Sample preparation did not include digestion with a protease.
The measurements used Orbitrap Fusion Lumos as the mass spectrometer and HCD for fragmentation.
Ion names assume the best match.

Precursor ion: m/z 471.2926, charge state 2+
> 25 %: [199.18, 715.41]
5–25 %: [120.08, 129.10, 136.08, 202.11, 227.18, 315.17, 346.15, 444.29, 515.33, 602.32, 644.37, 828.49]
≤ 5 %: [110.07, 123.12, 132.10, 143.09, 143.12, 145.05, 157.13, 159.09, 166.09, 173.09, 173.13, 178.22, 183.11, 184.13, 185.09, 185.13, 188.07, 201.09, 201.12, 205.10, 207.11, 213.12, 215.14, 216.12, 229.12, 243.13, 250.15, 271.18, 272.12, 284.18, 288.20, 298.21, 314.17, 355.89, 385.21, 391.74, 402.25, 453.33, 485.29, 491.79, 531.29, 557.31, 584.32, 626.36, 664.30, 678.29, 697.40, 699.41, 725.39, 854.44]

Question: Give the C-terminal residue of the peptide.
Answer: Residue: leucine or isoleucine (L/I).

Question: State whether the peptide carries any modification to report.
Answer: No, none to report.

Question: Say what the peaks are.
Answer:
132.10	y1 +L
288.20	y2 +R
444.29	y4 +GV
515.33	y5 +A
644.37	y6 +E
715.41	y7 +A
828.49	y8 +L
227.18	b2 +LL
298.21	b3 +A
271.18	y2-NH3
626.36	y6-H2O
697.40	y7-H2O
199.18	a2
157.13	int. LA-CO
173.09	int. AE-CO
185.13	int. LA
201.09	int. AE
272.12	int. AEA
314.17	int. LAE
385.21	int. LAEA

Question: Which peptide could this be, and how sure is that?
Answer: LLAEAGVRL [99%]